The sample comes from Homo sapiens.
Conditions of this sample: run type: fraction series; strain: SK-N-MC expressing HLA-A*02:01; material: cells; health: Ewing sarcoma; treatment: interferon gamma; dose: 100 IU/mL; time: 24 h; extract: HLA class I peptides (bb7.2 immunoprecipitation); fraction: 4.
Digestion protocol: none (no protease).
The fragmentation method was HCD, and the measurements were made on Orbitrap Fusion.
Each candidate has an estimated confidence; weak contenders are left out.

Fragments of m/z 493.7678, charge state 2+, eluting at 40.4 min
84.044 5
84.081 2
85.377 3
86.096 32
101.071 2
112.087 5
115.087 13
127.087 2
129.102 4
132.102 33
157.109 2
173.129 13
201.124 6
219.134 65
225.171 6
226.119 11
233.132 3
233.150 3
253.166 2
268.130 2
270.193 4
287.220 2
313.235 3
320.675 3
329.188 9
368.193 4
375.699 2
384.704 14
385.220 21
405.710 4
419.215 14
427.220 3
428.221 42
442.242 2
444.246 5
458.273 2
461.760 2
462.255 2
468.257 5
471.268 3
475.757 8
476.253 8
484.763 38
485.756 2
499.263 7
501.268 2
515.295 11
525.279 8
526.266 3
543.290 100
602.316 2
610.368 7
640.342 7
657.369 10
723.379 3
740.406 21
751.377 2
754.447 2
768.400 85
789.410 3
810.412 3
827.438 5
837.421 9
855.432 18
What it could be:
1. RLDTGPQSL, probability 99%
Formula: C41H71N13O15 | Calculated monoisotopic mass: 985.5193 Da | Share of listed intensity explained: 81% | Cleavages seen: 7 of 8
Annotation: 84.044: imm(Q-NH3) | 86.096: imm(L/I) | 101.071: imm(Q) | 112.087: imm(R-NH3) | 132.102: y(1) | 201.124: y(2)-H2O | 219.134: y(2) | 226.119: int. PQ | 253.166: b(2)-NH3 | 270.193: b(2) | 320.675: b(6)++ | 368.193: b(3)-NH3 | 375.699: b(7)-H2O++ | 384.704: b(7)++ | 385.220: b(3) | 419.215: b(8)-H2O++ | 427.220: y(4)-NH3 | 428.221: b(8)++ | 444.246: y(4) | 468.257: b(4)-H2O | 484.763: parent-H2O++ | 501.268: y(5) | 515.295: a(5) | 525.279: b(5)-H2O | 526.266: b(5)-NH3 | 543.290: b(5) | 602.316: y(6) | 640.342: b(6) | 740.406: a(7) | 751.377: b(7)-NH3 | 768.400: b(7) | 827.438: a(8) | 837.421: b(8)-H2O | 855.432: b(8)